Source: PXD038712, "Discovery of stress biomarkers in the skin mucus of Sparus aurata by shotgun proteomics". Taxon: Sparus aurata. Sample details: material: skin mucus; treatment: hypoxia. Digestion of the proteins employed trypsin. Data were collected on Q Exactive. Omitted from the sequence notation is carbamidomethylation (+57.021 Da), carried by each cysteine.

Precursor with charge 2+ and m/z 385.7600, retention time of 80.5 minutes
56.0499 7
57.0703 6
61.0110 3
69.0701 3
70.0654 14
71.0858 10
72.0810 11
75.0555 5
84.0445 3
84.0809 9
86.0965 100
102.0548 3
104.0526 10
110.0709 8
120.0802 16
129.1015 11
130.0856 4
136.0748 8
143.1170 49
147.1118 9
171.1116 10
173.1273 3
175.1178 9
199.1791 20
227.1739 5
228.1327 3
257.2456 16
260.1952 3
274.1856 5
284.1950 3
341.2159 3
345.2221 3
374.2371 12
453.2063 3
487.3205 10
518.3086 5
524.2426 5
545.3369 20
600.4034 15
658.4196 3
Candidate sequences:
#1 GILLGGLK, probability 99%
Error: -0.9 ppm
Matched intensity: 60%
Species: Sparus aurata
Measured neutral mass: 769.505 Da
Residues the ladder does not order: G1-I2
Labelled peaks: 147.1118 y1 | 260.1952 y2 | 374.2371 y4 | 487.3205 y5 | 600.4034 y6 | 171.1116 b2 | 284.1950 b3 | 129.1015 y1-H2O | 130.0856 y1-NH3 | 143.1170 a2 | 199.1791 int. IL-CO | 227.1739 int. IL | 228.1327 int. LGG | 341.2159 int. LLGG | 84.0809 immonium K-NH3 | 86.0965 immonium L/I